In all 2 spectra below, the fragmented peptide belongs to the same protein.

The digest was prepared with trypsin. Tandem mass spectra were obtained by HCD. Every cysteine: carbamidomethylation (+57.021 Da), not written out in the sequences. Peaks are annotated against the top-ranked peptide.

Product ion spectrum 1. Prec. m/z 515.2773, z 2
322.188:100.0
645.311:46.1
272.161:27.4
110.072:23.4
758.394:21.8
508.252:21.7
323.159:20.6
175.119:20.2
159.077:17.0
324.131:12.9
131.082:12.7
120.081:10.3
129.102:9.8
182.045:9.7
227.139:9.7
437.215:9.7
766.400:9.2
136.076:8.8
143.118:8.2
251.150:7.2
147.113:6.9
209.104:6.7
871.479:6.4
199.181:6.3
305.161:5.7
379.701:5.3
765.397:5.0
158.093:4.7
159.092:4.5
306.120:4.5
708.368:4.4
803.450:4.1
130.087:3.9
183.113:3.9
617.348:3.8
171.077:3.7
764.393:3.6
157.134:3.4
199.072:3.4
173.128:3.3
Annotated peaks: {"175.119": "y1+ +R", "322.188": "y2+ +F", "437.215": "y3+ +D", "508.252": "y4+ +A", "645.311": "y5+ +H", "323.159": "y5++", "758.394": "y6+ +L", "379.701": "y6++", "871.479": "y7+ +L", "159.077": "b2+ +SA", "272.161": "b3+ +L", "708.368": "b7+", "158.093": "y1-NH3+", "305.161": "y2-NH3+", "131.082": "a2+", "209.104": "int. HA", "251.150": "int. LH", "324.131": "int. HAD", "110.072": "imm(H)", "120.081": "imm(F)"}
Proposed peptide: SALLHADFR
Probability correct: 99%

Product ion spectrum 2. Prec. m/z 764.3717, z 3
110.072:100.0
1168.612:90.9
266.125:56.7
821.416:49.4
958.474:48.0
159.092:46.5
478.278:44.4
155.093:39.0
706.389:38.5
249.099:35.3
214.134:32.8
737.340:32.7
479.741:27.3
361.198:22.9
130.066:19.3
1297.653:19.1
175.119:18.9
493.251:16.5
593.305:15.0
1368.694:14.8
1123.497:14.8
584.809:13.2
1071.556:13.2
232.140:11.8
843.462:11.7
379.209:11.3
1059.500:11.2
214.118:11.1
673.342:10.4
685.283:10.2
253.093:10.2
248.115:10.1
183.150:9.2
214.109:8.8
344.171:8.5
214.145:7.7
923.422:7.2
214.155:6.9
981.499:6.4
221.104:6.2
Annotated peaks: {"175.119": "y1+ +R", "232.140": "y2+ +G", "478.278": "y4+ +FV", "593.305": "y5+ +D", "706.389": "y6+ +L", "821.416": "y7+ +D", "958.474": "y8+ +H", "479.741": "y8++", "1071.556": "y9+ +I", "1168.612": "y10+ +P", "584.809": "y10++", "1297.653": "y11+ +E", "1368.694": "y12+ +A", "266.125": "b2+ +HQ", "379.209": "b3+ +L", "493.251": "b5+ +GG", "737.340": "b7+ +PM(ox)", "923.422": "b8+ +W", "1123.497": "b10+ +AE", "248.115": "b2-H2O+", "249.099": "b2-NH3+", "361.198": "b3-H2O+", "673.342": "b7-CH4SO+", "1059.500": "b10-CH4SO+", "253.093": "int. HD", "110.072": "imm(H)", "159.092": "imm(W)"}
Proposed peptide: HQLGGPM(ox)WAEPIHDLDFVGR
Probability correct: 99%

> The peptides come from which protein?
tRNA (guanine(26)-N(2))-dimethyltransferase (TRMT1, Q9NXH9, Homo sapiens).

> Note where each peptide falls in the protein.
HQLGGPMWAEPIHDLDFVGR (391-410), SALLHADFR (467-475).

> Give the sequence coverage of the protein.
The coverage comes to 29 of 659 residues, or 4%.